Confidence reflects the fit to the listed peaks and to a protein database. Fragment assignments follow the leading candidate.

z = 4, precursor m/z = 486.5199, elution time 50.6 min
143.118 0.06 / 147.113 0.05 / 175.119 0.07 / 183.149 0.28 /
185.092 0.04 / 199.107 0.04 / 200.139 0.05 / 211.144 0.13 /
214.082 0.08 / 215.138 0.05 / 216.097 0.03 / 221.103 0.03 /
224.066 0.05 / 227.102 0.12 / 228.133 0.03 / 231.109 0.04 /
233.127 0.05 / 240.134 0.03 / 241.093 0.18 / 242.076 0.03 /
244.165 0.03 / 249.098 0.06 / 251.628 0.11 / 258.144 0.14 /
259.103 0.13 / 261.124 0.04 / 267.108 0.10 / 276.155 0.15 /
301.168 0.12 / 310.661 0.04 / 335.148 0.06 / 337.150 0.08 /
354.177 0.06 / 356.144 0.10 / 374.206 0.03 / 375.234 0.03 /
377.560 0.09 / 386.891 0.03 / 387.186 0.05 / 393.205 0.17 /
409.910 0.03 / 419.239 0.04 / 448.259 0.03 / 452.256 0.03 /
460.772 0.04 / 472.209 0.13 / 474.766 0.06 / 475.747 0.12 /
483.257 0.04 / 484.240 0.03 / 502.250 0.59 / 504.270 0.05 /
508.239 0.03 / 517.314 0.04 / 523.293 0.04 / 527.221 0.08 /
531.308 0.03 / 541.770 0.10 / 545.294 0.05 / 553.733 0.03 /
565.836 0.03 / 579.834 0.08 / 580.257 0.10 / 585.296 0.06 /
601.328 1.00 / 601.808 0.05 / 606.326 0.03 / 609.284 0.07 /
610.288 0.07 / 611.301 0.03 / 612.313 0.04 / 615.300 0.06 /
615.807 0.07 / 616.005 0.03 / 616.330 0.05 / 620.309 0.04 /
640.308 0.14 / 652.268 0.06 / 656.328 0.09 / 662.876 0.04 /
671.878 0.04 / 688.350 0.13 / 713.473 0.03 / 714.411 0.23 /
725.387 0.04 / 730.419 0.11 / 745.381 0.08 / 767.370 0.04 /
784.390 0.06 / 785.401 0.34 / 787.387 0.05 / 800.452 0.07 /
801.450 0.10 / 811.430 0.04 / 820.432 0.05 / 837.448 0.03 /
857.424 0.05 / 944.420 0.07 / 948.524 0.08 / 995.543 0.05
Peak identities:
m/z 147.113: y1 +K
m/z 276.155: y2 +E
m/z 502.250: y4 +PE
m/z 251.628: y4(2+)
m/z 688.350: y6 +SV
m/z 785.401: y7 +P
m/z 393.205: y7(2+)
m/z 995.543: y9 +PL
m/z 616.005: y17(3+)
m/z 211.144: b2 +PL
m/z 483.257: b5 +SAN
m/z 620.309: b6 +H
m/z 310.661: b6(2+)
m/z 354.177: b7(2+) +S
m/z 820.432: b8 +L
m/z 948.524: b9 +K
m/z 474.766: b9(2+)
m/z 523.293: b10(2+) +P
m/z 579.834: b11(2+) +L
m/z 386.891: b11(3+)
m/z 419.239: b12(3+) +P
m/z 671.878: b13(2+) +S
m/z 448.259: b13(3+)
m/z 258.144: y2-H2O
m/z 387.186: y3-H2O
m/z 484.240: y4-H2O
m/z 662.876: b13-H2O(2+)
m/z 183.149: a2
m/z 185.092: int. PS
m/z 199.107: int. PE-CO
m/z 227.102: int. PE
m/z 356.144: int. PEE
Match: PLSANHSLKPLPSVPEEK
Conf.: 0.99
Mods: none; Calculated monoisotopic mass: 1942.0524 Da; Bonds covered: 14 of 17; Source protein: Serine/threonine-protein kinase PAK 2 (PAK2, Q13177); Protein's organism: Homo sapiens; Precursor neutral mass: 1942.050 Da

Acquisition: The sample was obtained from Homo sapiens. Sample details: strain: NB4; material: cells; medium: RPMI-1640; method: label-free nanoLC-MS/MS, Q Exactive, Top10 HCD. Precursors were fragmented using HCD.